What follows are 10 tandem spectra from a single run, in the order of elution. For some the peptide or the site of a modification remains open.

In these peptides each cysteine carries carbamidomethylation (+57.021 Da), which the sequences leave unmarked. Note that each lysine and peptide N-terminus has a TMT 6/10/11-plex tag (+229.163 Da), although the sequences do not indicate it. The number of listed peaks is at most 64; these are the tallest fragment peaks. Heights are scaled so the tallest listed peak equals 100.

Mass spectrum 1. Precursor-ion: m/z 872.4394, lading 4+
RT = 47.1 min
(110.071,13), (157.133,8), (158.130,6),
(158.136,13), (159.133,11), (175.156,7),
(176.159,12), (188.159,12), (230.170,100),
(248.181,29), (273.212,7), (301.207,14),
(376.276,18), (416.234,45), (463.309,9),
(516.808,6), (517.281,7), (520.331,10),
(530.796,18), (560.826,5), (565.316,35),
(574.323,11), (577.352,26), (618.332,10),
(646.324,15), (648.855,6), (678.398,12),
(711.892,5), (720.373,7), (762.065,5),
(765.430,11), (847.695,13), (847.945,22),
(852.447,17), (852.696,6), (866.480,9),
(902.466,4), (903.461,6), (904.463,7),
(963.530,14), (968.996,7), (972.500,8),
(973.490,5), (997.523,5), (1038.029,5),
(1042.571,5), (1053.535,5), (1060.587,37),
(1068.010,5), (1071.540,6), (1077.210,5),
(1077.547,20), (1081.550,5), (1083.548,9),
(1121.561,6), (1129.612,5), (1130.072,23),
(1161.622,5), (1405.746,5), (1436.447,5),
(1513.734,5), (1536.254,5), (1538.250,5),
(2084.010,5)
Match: ADTEGKS(+79.97)PSHSSSNRPFTPPTSTGGSK isolated at M+2
Assignment confidence: 90%
Other candidates: n/a
Modified residues: phosphorylation on S7; Elemental formula: C136[13C]12H238N38[15N]3O53P; Neutral mass: 3485.728 Da (M+2 peak)
Marked peaks:
376.276,y1+
463.309,y2+
520.331,y3+
577.352,y4+
678.398,y5+
765.430,y6+
866.480,y7+
963.530,y8+
1161.622,y10+
1405.746,y12+
968.996,y17++
301.207,b1+
416.234,b2+
517.281,b3+
646.324,b4+
1042.571,y9-H2O+
1129.612,b7-H3PO4+
565.316,b7-H3PO4++
273.212,a1+
618.332,a4+
110.071,imm H
230.170,cleaved tag

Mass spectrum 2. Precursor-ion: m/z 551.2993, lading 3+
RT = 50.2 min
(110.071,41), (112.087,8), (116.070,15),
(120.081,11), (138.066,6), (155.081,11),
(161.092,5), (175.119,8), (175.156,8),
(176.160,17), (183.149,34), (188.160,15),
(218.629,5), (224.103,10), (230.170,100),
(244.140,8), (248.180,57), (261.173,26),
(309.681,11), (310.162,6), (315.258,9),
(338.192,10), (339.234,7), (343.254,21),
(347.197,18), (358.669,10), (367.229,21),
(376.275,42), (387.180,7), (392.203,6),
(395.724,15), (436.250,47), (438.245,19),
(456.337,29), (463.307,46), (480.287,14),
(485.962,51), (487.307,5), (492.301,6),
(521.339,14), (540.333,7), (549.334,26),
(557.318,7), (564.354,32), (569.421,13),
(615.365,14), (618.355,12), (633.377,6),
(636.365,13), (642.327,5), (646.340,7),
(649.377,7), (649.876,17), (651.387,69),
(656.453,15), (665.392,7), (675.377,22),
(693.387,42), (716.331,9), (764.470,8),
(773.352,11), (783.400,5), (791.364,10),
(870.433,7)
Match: HS(+79.97)ISGPISTSK
Assignment confidence: 98%
Other candidates: n/a
Modified residues: phosphorylation on S2; Elemental formula: C63[13C]8H121N16[15N]2O24P; Error: +0.8 ppm; Neutral mass: 1650.876 Da
Marked peaks:
376.275,y1+
463.307,y2+
564.354,y3+
651.387,y4+
764.470,y5+
367.229,b1+
791.364,b5+
633.377,y4-H2O+
436.250,b2-H3PO4+
218.629,b2-H3PO4++
549.334,b3-H3PO4+
636.365,b4-H3PO4+
716.331,b4-H2O+
358.669,b4-H2O++
693.387,b5-H3PO4+
773.352,b5-H2O+
347.197,b5-H3PO4++
387.180,b5-H2O++
395.724,b6-H3PO4++
339.234,a1+
155.081,int(GP)
110.071,imm H
230.170,cleaved tag

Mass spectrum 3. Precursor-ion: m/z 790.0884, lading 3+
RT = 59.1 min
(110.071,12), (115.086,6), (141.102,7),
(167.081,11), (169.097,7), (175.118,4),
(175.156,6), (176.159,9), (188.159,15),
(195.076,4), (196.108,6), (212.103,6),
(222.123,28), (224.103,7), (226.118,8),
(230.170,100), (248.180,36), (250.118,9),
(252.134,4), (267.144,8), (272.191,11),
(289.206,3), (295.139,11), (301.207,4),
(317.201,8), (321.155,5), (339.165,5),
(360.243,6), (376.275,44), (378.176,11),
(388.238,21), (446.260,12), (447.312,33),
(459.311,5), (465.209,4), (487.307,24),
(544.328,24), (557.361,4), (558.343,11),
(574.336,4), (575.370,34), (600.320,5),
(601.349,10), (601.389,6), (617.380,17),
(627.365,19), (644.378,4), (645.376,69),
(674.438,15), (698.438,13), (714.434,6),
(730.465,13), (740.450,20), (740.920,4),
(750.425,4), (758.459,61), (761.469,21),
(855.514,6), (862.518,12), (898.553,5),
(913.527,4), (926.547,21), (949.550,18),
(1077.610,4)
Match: SAVGTLPATS(+79.97)PQSTSVQAK
Assignment confidence: 85%
Other candidates: SAVGTLPAT(+79.97)SPQSTSVQAK (10%)
The doubt is over which residue is modified.
Modified residues: phosphorylation on S10; Elemental formula: C93[13C]8H173N24[15N]2O36P; Error: -0.8 ppm; Neutral mass: 2367.243 Da; Cleavage: one end was not made by the enzyme
Marked peaks, taking the likeliest candidate:
376.275,y1+
447.312,y2+
575.370,y3+
674.438,y4+
761.469,y5+
862.518,y6+
949.550,y7+
1077.610,y8+
317.201,b1+
388.238,b2+
487.307,b3+
544.328,b4+
645.376,b5+
758.459,b6+
855.514,b7+
926.547,b8+
557.361,y3-H2O+
558.343,y3-NH3+
627.365,b5-H2O+
740.450,b6-H2O+
289.206,a1+
360.243,a2+
459.311,a3+
617.380,a5+
730.465,a6+
898.553,a8+
141.102,int(PA-CO)
169.097,int(PA)
226.118,int(PQ)
230.170,cleaved tag

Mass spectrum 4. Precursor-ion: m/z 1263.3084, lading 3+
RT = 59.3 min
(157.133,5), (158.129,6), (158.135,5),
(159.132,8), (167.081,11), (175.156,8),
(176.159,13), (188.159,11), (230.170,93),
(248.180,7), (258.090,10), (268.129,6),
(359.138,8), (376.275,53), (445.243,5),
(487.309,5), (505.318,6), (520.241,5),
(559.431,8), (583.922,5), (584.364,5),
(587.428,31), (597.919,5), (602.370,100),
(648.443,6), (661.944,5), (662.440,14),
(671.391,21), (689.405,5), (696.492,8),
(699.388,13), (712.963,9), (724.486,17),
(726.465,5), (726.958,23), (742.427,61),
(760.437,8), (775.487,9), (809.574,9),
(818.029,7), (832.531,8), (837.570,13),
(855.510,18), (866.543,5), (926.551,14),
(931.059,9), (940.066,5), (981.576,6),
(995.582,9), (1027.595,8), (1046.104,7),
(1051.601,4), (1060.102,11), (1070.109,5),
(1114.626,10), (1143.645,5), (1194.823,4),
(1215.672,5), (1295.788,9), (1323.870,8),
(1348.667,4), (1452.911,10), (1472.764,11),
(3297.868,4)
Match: KHIKEEPLS(+79.97)EEEPCTSTAIAS(+79.97)PEK isolated at M+1
Assignment confidence: 99%
Other candidates: n/a
Modified residues: phosphorylation on S9 and phosphorylation on S21; Elemental formula: C147[13C]16H270N34[15N]4O57P2S; Neutral mass: 3786.903 Da (M+1 peak)
Marked peaks:
376.275,y1+
505.318,y2+
602.370,y3+
587.428,b1+
724.486,b2+
837.570,b3+
1194.823,b4+
597.919,b4++
1323.870,b5+
662.440,b5++
1452.911,b6+
726.958,b6++
775.487,b7++
487.309,y2-H2O+
584.364,y3-H2O+
671.391,y4-H3PO4+
742.427,y5-H3PO4+
855.510,y6-H3PO4+
926.551,y7-H3PO4+
1027.595,y8-H3PO4+
1114.626,y9-H3PO4+
1215.672,y10-H3PO4+
1472.764,y12-H3PO4+
866.543,b9-H3PO4++
931.059,b10-H3PO4++
995.582,b11-H3PO4++
1060.102,b12-H3PO4++
559.431,a1+
696.492,a2+
809.574,a3+
258.090,int(PC)
359.138,int(PCT)
230.170,cleaved tag

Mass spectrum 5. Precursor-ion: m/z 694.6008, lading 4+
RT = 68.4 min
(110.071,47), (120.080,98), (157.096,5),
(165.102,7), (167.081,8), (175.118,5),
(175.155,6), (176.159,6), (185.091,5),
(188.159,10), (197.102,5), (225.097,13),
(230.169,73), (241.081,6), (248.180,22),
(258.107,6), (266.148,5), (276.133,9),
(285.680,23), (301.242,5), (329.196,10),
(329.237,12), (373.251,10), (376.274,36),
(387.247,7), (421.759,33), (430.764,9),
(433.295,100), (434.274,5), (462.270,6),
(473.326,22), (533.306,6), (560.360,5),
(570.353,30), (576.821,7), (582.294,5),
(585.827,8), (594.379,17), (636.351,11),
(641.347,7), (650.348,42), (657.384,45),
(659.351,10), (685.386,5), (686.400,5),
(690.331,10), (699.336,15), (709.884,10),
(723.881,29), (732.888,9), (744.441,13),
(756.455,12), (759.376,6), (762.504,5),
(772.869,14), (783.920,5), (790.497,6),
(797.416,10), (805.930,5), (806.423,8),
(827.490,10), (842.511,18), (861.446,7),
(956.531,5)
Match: GKES(+79.97)PGSSEFFQEAVSHGK
Assignment confidence: 90%
Other candidates: GKESPGSS(+79.97)EFFQEAVSHGK (5%)
The doubt is over which residue is modified.
Modified residues: phosphorylation on S4; Elemental formula: C111[13C]12H191N27[15N]3O40P; Error: -5.2 ppm; Neutral mass: 2774.374 Da; Cleavage: one end was not made by the enzyme
Marked peaks, taking the likeliest candidate:
376.274,y1+
433.295,y2+
570.353,y3+
285.680,y3++
657.384,y4+
329.196,y4++
756.455,y5+
827.490,y6+
956.531,y7+
387.247,b3++
699.336,b9++
772.869,b10++
842.511,b4-H3PO4+
421.759,b4-H3PO4++
582.294,b7-H2O++
585.827,b8-H3PO4++
650.348,b9-H3PO4++
690.331,b9-H2O++
723.881,b10-H3PO4++
797.416,b11-H3PO4++
861.446,b12-H3PO4++
197.102,int(SH-CO)
225.097,int(SH)
258.107,int(QE)
276.133,int(FQ)
110.071,imm H
120.080,imm F
230.169,cleaved tag

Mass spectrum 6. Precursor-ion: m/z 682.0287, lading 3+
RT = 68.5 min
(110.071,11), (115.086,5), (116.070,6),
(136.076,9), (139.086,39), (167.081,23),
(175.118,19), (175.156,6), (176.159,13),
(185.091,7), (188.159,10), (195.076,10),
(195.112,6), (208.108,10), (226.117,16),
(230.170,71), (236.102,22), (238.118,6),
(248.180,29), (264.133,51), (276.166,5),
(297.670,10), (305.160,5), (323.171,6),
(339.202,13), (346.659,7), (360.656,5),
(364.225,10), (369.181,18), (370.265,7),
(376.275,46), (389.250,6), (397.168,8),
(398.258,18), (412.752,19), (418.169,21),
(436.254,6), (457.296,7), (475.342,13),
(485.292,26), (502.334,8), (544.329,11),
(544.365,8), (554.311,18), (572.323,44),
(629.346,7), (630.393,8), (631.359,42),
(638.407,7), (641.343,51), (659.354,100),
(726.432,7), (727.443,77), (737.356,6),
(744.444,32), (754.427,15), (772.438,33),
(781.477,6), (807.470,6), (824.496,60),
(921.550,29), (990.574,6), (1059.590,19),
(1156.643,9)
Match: PASSSLPSS(+79.97)PPPQLLTR
Assignment confidence: 90%
Other candidates: PASSSLPS(+79.97)SPPPQLLTR (10%)
The doubt is over which residue is modified.
Modified residues: phosphorylation on S9; Elemental formula: C84[13C]4H148N22[15N]O30P; Error: +1.9 ppm; Neutral mass: 2043.064 Da
Marked peaks, taking the likeliest candidate:
175.118,y1+
276.166,y2+
389.250,y3+
502.334,y4+
630.393,y5+
727.443,y6+
364.225,y6++
824.496,y7+
412.752,y7++
921.550,y8+
398.258,b2+
485.292,b3+
572.323,b4+
659.354,b5+
772.438,b6+
807.470,y7-NH3+
990.574,y9-H3PO4+
554.311,b4-H2O+
641.343,b5-H2O+
754.427,b6-H2O+
370.265,a2+
457.296,a3+
544.329,a4+
631.359,a5+
744.444,a6+
167.081,int(PS-H2O)
185.091,int(PS)
195.112,int(PP)
226.117,int(PQ)
323.171,int(PPQ)
339.202,int(PQL)
436.254,int(PPQL)
230.170,cleaved tag

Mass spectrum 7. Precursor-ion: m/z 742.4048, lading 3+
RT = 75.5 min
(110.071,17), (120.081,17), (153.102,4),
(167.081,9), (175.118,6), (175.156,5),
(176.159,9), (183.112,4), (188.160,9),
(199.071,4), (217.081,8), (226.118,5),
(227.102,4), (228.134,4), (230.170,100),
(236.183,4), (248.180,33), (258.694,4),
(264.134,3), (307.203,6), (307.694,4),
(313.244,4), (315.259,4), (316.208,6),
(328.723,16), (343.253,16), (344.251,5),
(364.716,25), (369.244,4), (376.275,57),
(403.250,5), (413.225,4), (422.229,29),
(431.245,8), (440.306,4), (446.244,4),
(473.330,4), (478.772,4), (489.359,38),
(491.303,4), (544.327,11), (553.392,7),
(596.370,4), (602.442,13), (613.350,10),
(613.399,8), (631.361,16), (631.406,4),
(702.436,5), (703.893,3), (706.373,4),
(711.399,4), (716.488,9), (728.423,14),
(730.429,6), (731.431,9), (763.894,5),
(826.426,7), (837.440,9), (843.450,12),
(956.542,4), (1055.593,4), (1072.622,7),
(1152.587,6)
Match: RLNN(+0.98)DLVGS(+79.97)TENLLK
Assignment confidence: 80%
Other candidates: something else (20%)
Neutral mass: 2224.193 Da
Marked peaks:
376.275,y1+
489.359,y2+
602.442,y3+
716.488,y4+
613.399,b3+
307.203,b3++
728.423,b4+
364.716,b4++
843.450,b5+
422.229,b5++
956.542,b6+
478.772,b6++
1055.593,b7+
1072.622,y8-H3PO4+
1152.587,y8-H2O+
596.370,b3-NH3+
711.399,b4-NH3+
826.426,b5-NH3+
413.225,b5-H2O++
706.373,b11-H3PO4++
230.170,cleaved tag

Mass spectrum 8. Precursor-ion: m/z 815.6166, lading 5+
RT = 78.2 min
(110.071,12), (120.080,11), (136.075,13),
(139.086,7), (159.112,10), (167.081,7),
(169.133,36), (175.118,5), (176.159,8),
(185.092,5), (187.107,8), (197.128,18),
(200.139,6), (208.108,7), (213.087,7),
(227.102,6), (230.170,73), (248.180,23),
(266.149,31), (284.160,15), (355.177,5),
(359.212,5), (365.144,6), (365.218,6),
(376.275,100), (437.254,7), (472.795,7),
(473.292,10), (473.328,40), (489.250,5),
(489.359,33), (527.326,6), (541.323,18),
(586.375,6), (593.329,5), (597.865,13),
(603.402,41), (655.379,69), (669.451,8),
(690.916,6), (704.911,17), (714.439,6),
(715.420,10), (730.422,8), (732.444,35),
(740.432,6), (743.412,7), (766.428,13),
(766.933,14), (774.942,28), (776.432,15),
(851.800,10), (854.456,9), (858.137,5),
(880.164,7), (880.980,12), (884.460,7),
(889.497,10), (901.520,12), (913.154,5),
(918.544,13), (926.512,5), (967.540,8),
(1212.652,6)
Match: no confident match
Neutral mass: 4073.047 Da

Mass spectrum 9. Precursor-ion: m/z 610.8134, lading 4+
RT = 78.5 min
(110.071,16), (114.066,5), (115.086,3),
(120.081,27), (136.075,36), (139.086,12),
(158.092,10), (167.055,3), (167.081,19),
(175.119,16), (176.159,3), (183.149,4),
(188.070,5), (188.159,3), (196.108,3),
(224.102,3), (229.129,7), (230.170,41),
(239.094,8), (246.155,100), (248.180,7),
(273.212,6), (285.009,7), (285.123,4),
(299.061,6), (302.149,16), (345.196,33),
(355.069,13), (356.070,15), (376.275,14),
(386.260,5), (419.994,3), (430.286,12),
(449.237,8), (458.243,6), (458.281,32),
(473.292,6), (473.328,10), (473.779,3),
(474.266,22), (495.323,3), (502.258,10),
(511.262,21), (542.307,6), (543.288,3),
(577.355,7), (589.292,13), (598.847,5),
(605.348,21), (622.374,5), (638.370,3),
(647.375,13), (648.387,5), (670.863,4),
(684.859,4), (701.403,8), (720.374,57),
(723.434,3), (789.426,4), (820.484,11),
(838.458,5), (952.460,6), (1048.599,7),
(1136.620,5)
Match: DLFDY(+79.97)SPPLHKN(+0.98)LDAR
Assignment confidence: 90%
Other candidates: n/a
Modified residues: phosphorylation on Y5 and deamidation on N12; Elemental formula: C102[13C]8H169N24[15N]2O34P; Error: +0.2 ppm; Neutral mass: 2439.224 Da
Marked peaks:
175.119,y1+
246.155,y2+
474.266,y4+
589.292,y5+
473.779,y6++
542.307,y7++
598.847,y8++
647.375,y9++
345.196,b1+
458.281,b2+
605.348,b3+
720.374,b4+
158.092,y1-NH3+
229.129,y2-NH3+
638.370,y9-H2O++
430.286,a2+
577.355,a3+
473.292,int(KN(+0.98))
495.323,int(HK)
701.403,int(KN(+0.98)LD)
723.434,int(LHKN(+0.98))
820.484,int(PLHKN(+0.98))
110.071,imm H
120.081,imm F
136.075,imm Y
230.170,cleaved tag

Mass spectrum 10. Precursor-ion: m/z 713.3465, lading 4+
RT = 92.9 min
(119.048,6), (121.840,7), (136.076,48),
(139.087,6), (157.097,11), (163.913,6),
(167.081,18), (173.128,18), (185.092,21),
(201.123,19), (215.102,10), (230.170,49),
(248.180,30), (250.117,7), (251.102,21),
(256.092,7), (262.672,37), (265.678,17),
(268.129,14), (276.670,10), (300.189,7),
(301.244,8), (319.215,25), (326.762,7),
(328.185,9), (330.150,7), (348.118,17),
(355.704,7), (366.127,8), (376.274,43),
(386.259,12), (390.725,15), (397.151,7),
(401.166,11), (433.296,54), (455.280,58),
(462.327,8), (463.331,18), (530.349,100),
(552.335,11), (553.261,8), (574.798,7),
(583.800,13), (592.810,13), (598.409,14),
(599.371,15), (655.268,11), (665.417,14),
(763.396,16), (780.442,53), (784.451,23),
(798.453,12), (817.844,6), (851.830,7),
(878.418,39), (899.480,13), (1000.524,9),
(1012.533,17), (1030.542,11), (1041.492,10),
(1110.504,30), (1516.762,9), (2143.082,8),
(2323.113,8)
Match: VGS(+79.97)PLDYSLVDLPSTNGQS(+79.97)PGK isolated at M+1
Assignment confidence: 99%
Other candidates: n/a
Modified residues: phosphorylation on S3 and phosphorylation on S19; Elemental formula: C113[13C]8H197N27[15N]2O45P2; Neutral mass: 2849.357 Da (M+1 peak)
Marked peaks:
376.274,y1+
433.296,y2+
530.349,y3+
265.678,y3++
386.259,b2+
553.261,b3+
763.396,b5+
878.418,b6+
1041.492,b7+
599.371,y4-H3PO4+
300.189,y4-H3PO4++
784.451,y6-H3PO4+
455.280,b3-H3PO4+
552.335,b4-H3PO4+
665.417,b5-H3PO4+
780.442,b6-H3PO4+
1030.542,b8-H3PO4+
1110.504,b8-H2O+
301.244,a1+
157.097,int(PS-CO)
167.081,int(PS-H2O)
173.128,int(SL-CO)
185.092,int(PS)
201.123,int(SL)
215.102,int(VD)
251.102,int(YS)
328.185,int(LVD)
348.118,int(DYS-H2O)
366.127,int(DYS)
136.076,imm Y
230.170,cleaved tag

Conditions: The sample originates from Homo sapiens. Experimental condition: strain: KKU-213; material: biliary tract cancer cells; extract: IMAC phosphopeptide enrichment. The protein sample was treated with trypsin for digestion. Run on Q Exactive.